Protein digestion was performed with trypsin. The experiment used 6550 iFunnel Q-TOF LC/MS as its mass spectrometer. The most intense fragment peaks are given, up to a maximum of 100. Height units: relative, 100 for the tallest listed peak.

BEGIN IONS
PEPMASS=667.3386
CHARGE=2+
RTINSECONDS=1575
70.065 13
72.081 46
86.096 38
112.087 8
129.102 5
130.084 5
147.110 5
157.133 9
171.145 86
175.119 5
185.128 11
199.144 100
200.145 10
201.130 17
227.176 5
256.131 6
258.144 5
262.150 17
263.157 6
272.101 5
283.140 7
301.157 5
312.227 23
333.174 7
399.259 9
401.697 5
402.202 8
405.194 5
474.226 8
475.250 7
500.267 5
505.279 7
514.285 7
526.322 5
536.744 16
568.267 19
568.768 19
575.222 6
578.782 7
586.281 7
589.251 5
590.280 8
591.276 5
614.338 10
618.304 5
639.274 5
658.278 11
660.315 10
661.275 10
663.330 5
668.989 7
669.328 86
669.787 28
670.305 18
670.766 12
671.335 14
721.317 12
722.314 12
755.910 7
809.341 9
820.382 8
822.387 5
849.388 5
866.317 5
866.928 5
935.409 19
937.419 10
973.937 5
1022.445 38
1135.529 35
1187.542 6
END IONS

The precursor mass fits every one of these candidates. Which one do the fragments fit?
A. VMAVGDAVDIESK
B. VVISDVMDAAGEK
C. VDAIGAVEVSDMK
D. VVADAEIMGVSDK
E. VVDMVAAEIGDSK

The answer is B, VVISDVMDAAGEK.

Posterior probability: 90%
Fragment assignments: 333.17 [y3+] | 475.25 [y5+] | 590.28 [y6+] | 721.32 [y7+] | 820.38 [y8+] | 935.41 [y9+] | 1022.45 [y10+] | 1135.53 [y11+] | 568.27 [y11++] | 199.14 [b2+] | 312.23 [b3+] | 399.26 [b4+] | 514.29 [b5+] | 1187.54 [b12+] | 129.10 [y1-H2O+] | 258.14 [y2-H2O+] | 401.70 [y8-H2O++] | 72.08 [imm. V] | 86.10 [imm. L/I] | 568.77 [y11++ 13C]